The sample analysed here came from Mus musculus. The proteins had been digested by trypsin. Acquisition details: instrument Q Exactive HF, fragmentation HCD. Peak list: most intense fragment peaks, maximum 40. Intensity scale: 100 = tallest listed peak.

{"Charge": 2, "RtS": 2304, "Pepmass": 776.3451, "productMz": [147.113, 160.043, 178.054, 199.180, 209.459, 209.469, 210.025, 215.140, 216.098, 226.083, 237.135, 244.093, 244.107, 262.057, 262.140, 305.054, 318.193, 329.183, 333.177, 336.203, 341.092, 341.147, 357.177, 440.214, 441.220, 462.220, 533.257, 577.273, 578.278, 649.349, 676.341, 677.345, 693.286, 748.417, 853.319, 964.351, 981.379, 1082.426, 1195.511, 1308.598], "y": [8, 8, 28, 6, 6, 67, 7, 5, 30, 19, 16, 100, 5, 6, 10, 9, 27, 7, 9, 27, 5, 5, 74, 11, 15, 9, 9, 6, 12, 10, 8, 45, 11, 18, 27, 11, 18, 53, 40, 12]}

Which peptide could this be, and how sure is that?
NEILTQC[+57.0215]C[+57.0215]AEADK
Chance of being right: 99%

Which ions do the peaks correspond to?
147.113 = y(1) | 262.140 = y(2) | 333.177 = y(3) | 462.220 = y(4) | 533.257 = y(5) | 693.286 = y(6) | 853.319 = y(7) | 981.379 = y(8) | 1082.426 = y(9) | 1195.511 = y(10) | 1308.598 = y(11) | 244.093 = b(2) | 357.177 = b(3) | 964.351 = y(8)-17 | 226.083 = b(2)-18 | 216.098 = a(2) | 329.183 = a(3) | 215.140 = internal LT

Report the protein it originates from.
Albumin (Alb, P07724), residues 186 to 198.

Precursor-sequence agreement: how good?
Theoretical m/z 776.3425; mass error +3.3 ppm.